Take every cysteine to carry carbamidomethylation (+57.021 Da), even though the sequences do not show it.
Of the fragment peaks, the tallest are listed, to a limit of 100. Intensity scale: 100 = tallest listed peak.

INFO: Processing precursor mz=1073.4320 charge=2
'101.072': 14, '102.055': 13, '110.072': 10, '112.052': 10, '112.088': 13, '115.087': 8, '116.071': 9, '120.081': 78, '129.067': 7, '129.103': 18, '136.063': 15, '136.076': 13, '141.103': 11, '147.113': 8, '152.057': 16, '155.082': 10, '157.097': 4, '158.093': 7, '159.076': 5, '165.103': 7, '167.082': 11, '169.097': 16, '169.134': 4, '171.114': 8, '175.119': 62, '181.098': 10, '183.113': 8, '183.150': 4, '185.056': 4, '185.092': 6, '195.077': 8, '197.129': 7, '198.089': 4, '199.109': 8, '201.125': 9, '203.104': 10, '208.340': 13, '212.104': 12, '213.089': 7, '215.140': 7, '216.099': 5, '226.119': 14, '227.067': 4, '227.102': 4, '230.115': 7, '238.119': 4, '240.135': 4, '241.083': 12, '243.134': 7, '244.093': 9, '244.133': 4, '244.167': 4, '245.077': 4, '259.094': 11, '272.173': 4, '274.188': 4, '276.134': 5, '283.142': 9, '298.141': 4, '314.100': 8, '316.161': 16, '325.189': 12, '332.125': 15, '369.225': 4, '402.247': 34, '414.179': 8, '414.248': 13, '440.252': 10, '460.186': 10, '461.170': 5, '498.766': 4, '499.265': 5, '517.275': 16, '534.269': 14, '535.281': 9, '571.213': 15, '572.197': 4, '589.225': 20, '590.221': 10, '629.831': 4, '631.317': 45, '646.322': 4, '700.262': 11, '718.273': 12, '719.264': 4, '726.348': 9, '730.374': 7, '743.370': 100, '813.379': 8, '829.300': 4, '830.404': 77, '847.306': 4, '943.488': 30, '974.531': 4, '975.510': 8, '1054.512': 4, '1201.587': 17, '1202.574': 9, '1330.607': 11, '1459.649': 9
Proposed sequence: GAFS[Phospho]DEEEEELSPEDQVR
ID confidence: secure
Mods: phosphorylation on S4
Elemental formula: C85H129N22O41P
Error: +3.3 ppm
Share of listed intensity explained: 56%
Bonds covered: 13 of 17
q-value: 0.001
Source protein: Elongation factor 1 alpha-like protein (NCU03981, V5ILK5)
Residues: 20-37
Organism: Neurospora crassa
Precursor neutral mass: 2144.849 Da
Peptide ends: one end was not made by the enzyme
Peak assignments: 101.072 is a2, 102.055 is Imm-E, 112.088 is Imm-R-NH3, 120.081 is Imm-F, 129.067 is b2, 157.097 is SP-CO internal, 158.093 is y1-NH3, 167.082 is SP-H2O internal, 175.119 is y1, 183.113 is LS-H2O internal, 185.092 is SP internal, 199.109 is PE-CO internal, 201.125 is LS internal, 215.140 is EL-CO internal, 216.099 is DQ-CO internal, 227.067 is DE-H2O internal, 227.102 is PE internal, 241.083 is EE-H2O internal, 243.134 is EL internal, 244.093 is DQ internal, 245.077 is DE internal, 259.094 is EE internal, 274.188 is y2, 276.134 is b3, 402.247 is y3, 460.186 is b5-H3PO4, 499.265 is y4-H2O, 517.275 is y4, 589.225 is b6-H3PO4, 646.322 is y5, 718.273 is b7-H3PO4, 726.348 is y6-NH3, 743.370 is y6, 813.379 is y7-NH3, 830.404 is y7, 847.306 is b8-H3PO4, 943.488 is y8, 1054.512 is y9-H2O, 1201.587 is y10, 1330.607 is y11, 1459.649 is y12

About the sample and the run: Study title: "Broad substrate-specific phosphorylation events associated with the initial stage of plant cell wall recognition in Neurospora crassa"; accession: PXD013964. organism=Neurospora crassa. The digestion used trypsin. Mass spectrometer used: Q Exactive.